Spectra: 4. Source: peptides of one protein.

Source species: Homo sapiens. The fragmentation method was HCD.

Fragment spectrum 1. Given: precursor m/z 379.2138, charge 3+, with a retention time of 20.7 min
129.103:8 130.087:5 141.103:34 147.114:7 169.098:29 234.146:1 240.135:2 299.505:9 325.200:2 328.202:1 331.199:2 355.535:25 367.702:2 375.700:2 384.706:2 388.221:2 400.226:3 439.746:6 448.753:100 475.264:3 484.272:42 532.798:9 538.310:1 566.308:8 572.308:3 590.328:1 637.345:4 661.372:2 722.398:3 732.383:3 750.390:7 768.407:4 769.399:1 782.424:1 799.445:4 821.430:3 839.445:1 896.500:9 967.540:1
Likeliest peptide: APAPARPSGPSK
How sure: confident
Alternative assignments: none found
Ion assignments:
129.103 8 y1-18
130.087 5 y1-17
141.103 34 a2
147.114 7 y1
169.098 29 b2
234.146 1 y2
240.135 2 b3
299.505 9 y9(3+)
325.200 2 int PAR
328.202 1 unassigned
331.199 2 y3
355.535 25 y11(3+)
367.702 2 unassigned
375.700 2 unassigned
384.706 2 unassigned
388.221 2 y4
400.226 3 y8(2+)
439.746 6 y9-18(2+)
448.753 100 y9(2+)
475.264 3 y10-18(2+)
484.272 42 y10(2+)
532.798 9 y11(2+)
538.310 1 unassigned
566.308 8 int PARPSG
572.308 3 y6
590.328 1 unassigned
637.345 4 unassigned
661.372 2 unassigned
722.398 3 unassigned
732.383 3 unassigned
750.390 7 unassigned
768.407 4 unassigned
769.399 1 unassigned
782.424 1 y8-17
799.445 4 y8
821.430 3 unassigned
839.445 1 unassigned
896.500 9 y9
967.540 1 y10

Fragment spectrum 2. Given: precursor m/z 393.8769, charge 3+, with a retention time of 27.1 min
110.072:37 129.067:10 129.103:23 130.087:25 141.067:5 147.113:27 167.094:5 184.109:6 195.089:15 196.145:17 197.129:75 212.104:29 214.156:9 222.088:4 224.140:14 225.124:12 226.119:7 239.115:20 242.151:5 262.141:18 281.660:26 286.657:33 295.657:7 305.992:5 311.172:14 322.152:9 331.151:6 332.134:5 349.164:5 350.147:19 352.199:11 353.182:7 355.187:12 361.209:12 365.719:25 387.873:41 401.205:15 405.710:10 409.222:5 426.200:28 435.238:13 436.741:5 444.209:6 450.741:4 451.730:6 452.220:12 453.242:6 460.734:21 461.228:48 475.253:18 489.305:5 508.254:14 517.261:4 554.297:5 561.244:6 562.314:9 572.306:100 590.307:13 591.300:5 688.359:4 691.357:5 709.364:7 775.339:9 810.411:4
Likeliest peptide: QLQTHPNVDK
How sure: confident
Alternative assignments: none found
Ion assignments:
110.072 37 immonium H
129.067 10 unassigned
129.103 23 y1-18
130.087 25 y1-17
141.067 5 unassigned
147.113 27 y1
167.094 5 unassigned
184.109 6 int PN-28
195.089 15 unassigned
196.145 17 unassigned
197.129 75 unassigned
212.104 29 int PN
214.156 9 a2
222.088 4 unassigned
224.140 14 b2-18
225.124 12 b2-17
226.119 7 unassigned
239.115 20 int TH
242.151 5 b2
262.141 18 y2
281.660 26 unassigned
286.657 33 y5(2+)
295.657 7 b5-18(2+)
305.992 5 unassigned
311.172 14 int PNV
322.152 9 unassigned
331.151 6 unassigned
332.134 5 unassigned
349.164 5 int HPN
350.147 19 unassigned
352.199 11 b3-18
353.182 7 unassigned
355.187 12 y6(2+)
361.209 12 y3
365.719 25 unassigned
387.873 41 precursor-18(3+)
401.205 15 b7-18(2+)
405.710 10 y7(2+)
409.222 5 unassigned
426.200 28 int PNVD
435.238 13 unassigned
436.741 5 unassigned
444.209 6 unassigned
450.741 4 b8-18(2+)
451.730 6 unassigned
452.220 12 unassigned
453.242 6 b4-18
460.734 21 y8-18(2+)
461.228 48 y8-17(2+)
475.253 18 y4
489.305 5 unassigned
508.254 14 b9-18(2+)
517.261 4 b9(2+)
554.297 5 y5-18
561.244 6 unassigned
562.314 9 unassigned
572.306 100 y5
590.307 13 b5-18
591.300 5 unassigned
688.359 4 unassigned
691.357 5 y6-18
709.364 7 y6
775.339 9 unassigned
810.411 4 y7

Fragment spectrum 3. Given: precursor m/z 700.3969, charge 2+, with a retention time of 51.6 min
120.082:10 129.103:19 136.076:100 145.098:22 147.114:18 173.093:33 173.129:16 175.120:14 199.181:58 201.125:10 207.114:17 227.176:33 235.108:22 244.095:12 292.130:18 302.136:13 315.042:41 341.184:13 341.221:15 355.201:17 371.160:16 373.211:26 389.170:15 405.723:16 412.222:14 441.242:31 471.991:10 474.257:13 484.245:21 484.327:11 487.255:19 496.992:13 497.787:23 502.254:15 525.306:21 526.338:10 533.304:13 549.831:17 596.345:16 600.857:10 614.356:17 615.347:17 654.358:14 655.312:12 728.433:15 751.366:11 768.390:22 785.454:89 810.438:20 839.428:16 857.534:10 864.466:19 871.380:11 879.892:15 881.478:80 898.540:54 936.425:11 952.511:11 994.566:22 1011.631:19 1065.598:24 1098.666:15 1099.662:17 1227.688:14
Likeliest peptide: TAESLIGLKNPEK
How sure: confident
Alternative assignments: none found
Ion assignments:
120.082 10 unassigned
129.103 19 y1-18
136.076 100 unassigned
145.098 22 a2
147.114 18 y1
173.093 33 b2
173.129 16 unassigned
175.120 14 unassigned
199.181 58 unassigned
201.125 10 unassigned
207.114 17 unassigned
227.176 33 unassigned
235.108 22 unassigned
244.095 12 unassigned
292.130 18 unassigned
302.136 13 b3
315.042 41 unassigned
341.184 13 unassigned
341.221 15 unassigned
355.201 17 y3-18
371.160 16 b4-18
373.211 26 y3
389.170 15 b4
405.723 16 unassigned
412.222 14 unassigned
441.242 31 unassigned
471.991 10 unassigned
474.257 13 a5
484.245 21 b5-18
484.327 11 unassigned
487.255 19 y4
496.992 13 unassigned
497.787 23 unassigned
502.254 15 b5
525.306 21 unassigned
526.338 10 unassigned
533.304 13 unassigned
549.831 17 y10(2+)
596.345 16 unassigned
600.857 10 unassigned
614.356 17 y11(2+)
615.347 17 b6
654.358 14 b7-18
655.312 12 unassigned
728.433 15 y6
751.366 11 unassigned
768.390 22 unassigned
785.454 89 b8
810.438 20 unassigned
839.428 16 unassigned
857.534 10 unassigned
864.466 19 unassigned
871.380 11 unassigned
879.892 15 unassigned
881.478 80 unassigned
898.540 54 y8
936.425 11 unassigned
952.511 11 unassigned
994.566 22 unassigned
1011.631 19 y9
1065.598 24 unassigned
1098.666 15 y10
1099.662 17 y10 M+1
1227.688 14 y11

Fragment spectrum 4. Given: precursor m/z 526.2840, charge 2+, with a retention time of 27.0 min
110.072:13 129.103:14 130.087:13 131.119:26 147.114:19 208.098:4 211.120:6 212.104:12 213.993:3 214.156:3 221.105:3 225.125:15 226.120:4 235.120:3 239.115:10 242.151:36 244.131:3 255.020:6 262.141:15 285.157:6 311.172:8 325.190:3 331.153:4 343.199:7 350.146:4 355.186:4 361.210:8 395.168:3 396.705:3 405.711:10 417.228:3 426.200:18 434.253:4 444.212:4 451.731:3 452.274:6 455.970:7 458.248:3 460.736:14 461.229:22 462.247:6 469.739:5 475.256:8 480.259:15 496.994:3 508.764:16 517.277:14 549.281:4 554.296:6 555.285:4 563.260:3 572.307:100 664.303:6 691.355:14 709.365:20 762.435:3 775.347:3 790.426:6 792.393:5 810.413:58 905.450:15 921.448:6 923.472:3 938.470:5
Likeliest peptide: LQTHPNVDK
How sure: confident
Alternative assignments: none found
Ion assignments:
110.072 13 immonium H
129.103 14 y1-18
130.087 13 y1-17
131.119 26 unassigned
147.114 19 y1
208.098 4 unassigned
211.120 6 int TH-28
212.104 12 int PN
213.993 3 unassigned
214.156 3 a2
221.105 3 int TH-18
225.125 15 b2-17
226.120 4 unassigned
235.120 3 int HP
239.115 10 int TH
242.151 36 b2
244.131 3 y2-18
255.020 6 unassigned
262.141 15 y2
285.157 6 unassigned
311.172 8 int PNV
325.190 3 b3-18
331.153 4 unassigned
343.199 7 b3
350.146 4 unassigned
355.186 4 y6(2+)
361.210 8 y3
395.168 3 unassigned
396.705 3 y7-18(2+)
405.711 10 y7(2+)
417.228 3 unassigned
426.200 18 int PNVD
434.253 4 unassigned
444.212 4 unassigned
451.731 3 unassigned
452.274 6 unassigned
455.970 7 unassigned
458.248 3 unassigned
460.736 14 y8-18(2+)
461.229 22 y8-17(2+)
462.247 6 b4-18
469.739 5 y8(2+)
475.256 8 y4
480.259 15 b4
496.994 3 unassigned
508.764 16 unassigned
517.277 14 precursor-18(2+)
549.281 4 unassigned
554.296 6 y5-18
555.285 4 y5-17
563.260 3 unassigned
572.307 100 y5
664.303 6 unassigned
691.355 14 b6
709.365 20 y6
762.435 3 unassigned
775.347 3 unassigned
790.426 6 b7
792.393 5 unassigned
810.413 58 y7
905.450 15 b8
921.448 6 y8-17
923.472 3 unassigned
938.470 5 y8

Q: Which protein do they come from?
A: Coatomer subunit delta (ARCN1, P48444).

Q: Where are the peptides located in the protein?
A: APAPARPSGPSK (213-224), QLQTHPNVDK (326-335), LQTHPNVDK (327-335), TAESLIGLKNPEK (339-351).

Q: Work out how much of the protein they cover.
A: The peptides cover 35 of the 511 residues, i.e. 7%.